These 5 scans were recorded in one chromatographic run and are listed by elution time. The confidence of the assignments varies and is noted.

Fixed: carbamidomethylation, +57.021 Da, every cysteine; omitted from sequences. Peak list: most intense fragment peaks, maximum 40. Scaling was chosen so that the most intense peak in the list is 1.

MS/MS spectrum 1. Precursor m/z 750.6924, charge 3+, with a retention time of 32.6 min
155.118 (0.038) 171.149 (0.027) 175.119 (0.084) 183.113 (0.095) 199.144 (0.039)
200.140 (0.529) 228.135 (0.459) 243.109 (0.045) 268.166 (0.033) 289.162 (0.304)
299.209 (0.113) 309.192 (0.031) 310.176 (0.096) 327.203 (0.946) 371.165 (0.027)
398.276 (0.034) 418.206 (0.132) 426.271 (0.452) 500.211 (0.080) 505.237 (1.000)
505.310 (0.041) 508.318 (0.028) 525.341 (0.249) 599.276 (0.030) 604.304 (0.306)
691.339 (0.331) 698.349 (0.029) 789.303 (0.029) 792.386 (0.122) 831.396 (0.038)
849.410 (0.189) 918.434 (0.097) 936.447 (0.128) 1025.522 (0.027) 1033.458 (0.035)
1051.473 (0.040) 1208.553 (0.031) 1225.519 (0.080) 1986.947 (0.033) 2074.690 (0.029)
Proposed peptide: NLVVVNQQESSDSGTSVSENR isolated at M+1 (fair) or NLVVVNQ[+0.9840]QESSDSGTSVSENR (speculative)
Assigned peaks for the leading candidate: 505.237 is y4, 327.203 is b3, 200.140 is a2, 228.135 is b2, 426.271 is b4, 691.339 is y6, 604.304 is y5, 289.162 is y2, 525.341 is b5, 849.410 is y8, 418.206 is y3, 936.447 is y9, 792.386 is y7, 299.209 is a3, 918.434 is y9-H2O, 310.176 is b3-NH3, 175.119 is y1, 500.211 is int(NQQE), 243.109 is int(NQ), 1051.473 is y10, 199.144 is int(VV), 831.396 is y8-H2O, 1033.458 is y10-H2O, 398.276 is a4, 309.192 is b3-H2O, 508.318 is b5-NH3, 171.149 is int(VV-CO), 371.165 is int(NQQ)

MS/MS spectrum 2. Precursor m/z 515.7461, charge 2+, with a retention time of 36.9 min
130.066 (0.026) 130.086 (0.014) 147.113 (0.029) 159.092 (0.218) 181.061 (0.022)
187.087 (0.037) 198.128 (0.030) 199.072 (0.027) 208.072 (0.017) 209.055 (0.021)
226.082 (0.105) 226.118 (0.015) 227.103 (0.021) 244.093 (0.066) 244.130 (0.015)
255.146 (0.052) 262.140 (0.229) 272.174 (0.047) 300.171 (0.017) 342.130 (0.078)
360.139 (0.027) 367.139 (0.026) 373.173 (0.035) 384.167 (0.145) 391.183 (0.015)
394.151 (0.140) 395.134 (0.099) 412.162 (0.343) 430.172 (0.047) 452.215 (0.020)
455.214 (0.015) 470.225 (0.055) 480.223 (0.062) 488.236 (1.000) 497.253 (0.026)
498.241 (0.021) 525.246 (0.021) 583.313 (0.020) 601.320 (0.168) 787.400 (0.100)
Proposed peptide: ENWLPEDK (firm)
Elemental formula: C46H67N11O16
Calculated mass: 1029.4767 Da
Mass error: +0.9 ppm
Assigned peaks: 488.236 is y4, 412.162 is b3-H2O, 262.140 is y2, 159.092 is Imm-W, 601.320 is y5, 226.082 is b2-H2O, 787.400 is y6, 342.130 is int(PED), 244.093 is b2, 470.225 is y4-H2O, 430.172 is b3, 272.174 is int(WL-CO), 373.173 is y3-H2O, 147.113 is y1, 525.246 is b4-H2O, 227.103 is int(PE), 583.313 is y5-H2O, 300.171 is int(WL), 244.130 is y2-H2O, 455.214 is int(LPED), 391.183 is y3, 130.086 is y1-NH3

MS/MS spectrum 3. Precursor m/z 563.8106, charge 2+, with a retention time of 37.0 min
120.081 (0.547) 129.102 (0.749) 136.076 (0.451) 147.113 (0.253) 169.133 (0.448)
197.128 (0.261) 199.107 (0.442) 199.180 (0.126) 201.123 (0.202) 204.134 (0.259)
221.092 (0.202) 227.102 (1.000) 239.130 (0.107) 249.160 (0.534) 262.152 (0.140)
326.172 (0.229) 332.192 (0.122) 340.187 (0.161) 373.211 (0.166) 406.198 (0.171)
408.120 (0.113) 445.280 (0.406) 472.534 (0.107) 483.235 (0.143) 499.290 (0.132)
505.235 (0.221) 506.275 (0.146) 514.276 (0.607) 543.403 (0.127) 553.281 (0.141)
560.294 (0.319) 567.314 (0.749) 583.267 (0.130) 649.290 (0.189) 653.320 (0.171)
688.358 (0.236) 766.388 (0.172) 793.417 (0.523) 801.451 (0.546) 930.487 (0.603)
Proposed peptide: VPELQDLQGK (firm)
Elemental formula: C49H83N13O17
Calculated mass: 1125.6030 Da
Mass error: +3.2 ppm
Assigned peaks: 227.102 is int(PE), 129.102 is y1-H2O, 567.314 is b5, 514.276 is y9++, 930.487 is y8, 801.451 is y7, 169.133 is a2, 199.107 is int(PE-CO), 445.280 is y4, 560.294 is y5, 197.128 is b2, 204.134 is y2, 147.113 is y1, 688.358 is y6, 326.172 is b3, 340.187 is int(PEL), 332.192 is y3

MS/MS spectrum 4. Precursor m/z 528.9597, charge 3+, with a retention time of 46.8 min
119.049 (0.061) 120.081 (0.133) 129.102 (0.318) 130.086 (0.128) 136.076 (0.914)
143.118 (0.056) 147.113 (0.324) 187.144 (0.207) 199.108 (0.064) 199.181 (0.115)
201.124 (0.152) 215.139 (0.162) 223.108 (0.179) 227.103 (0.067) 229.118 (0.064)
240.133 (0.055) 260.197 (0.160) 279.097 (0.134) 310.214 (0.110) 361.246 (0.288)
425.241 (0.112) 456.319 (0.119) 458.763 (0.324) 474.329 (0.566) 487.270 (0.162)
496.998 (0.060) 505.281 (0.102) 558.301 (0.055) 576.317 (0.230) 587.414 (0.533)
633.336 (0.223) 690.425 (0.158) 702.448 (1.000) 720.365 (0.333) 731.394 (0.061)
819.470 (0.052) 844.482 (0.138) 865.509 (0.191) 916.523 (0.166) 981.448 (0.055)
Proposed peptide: KQFTAGSYDILTIK (firm)
Elemental formula: C73H117N17O22
Calculated mass: 1583.8559 Da
Mass error: +0.9 ppm
Assigned peaks: 702.448 is y6, 136.076 is Imm-Y, 474.329 is y4, 587.414 is y5, 720.365 is b7, 147.113 is y1, 129.102 is y1-H2O, 361.246 is y3, 576.317 is b5, 633.336 is b6, 187.144 is int(LT-CO), 865.509 is y7, 487.270 is b4-H2O, 215.139 is int(LT), 260.197 is y2, 201.124 is int(DI-CO), 279.097 is int(YD), 120.081 is b2-H2O++, 130.086 is y1-NH3, 456.319 is y4-H2O, 505.281 is b4, 229.118 is int(DI), 240.133 is b2-NH3, 558.301 is b5-H2O

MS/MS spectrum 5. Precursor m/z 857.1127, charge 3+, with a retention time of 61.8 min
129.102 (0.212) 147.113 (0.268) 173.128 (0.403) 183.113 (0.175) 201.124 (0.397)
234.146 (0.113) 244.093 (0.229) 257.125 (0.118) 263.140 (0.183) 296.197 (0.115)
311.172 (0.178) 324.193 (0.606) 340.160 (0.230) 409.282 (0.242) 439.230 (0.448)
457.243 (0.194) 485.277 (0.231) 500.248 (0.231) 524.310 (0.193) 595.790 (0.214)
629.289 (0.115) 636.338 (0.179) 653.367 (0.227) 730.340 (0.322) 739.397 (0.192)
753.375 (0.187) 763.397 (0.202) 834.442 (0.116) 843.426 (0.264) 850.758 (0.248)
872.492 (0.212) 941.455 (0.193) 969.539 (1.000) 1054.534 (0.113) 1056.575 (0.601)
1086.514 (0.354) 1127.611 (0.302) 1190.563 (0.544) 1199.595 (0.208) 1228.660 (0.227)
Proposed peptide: AGQTVTIWAAN[+0.9840]AGVTASPPTDLIWK (good)
Elemental formula: C117H181N29O36
Calculated mass: 2568.3224 Da
Mass error: -2.4 ppm
Assigned peaks: 969.539 is y8, 1056.575 is y9, 439.230 is b5-H2O, 1127.611 is y10, 147.113 is y1, 485.277 is y8++, 340.160 is b4-H2O, 244.093 is int(N[+0.9840]AG), 1228.660 is y11, 653.367 is b7-H2O, 129.102 is y1-H2O, 872.492 is y7, 457.243 is b5, 257.125 is b3

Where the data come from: The sample analysed here came from Homo sapiens. Protease used: trypsin. Peptide fragmentation: HCD.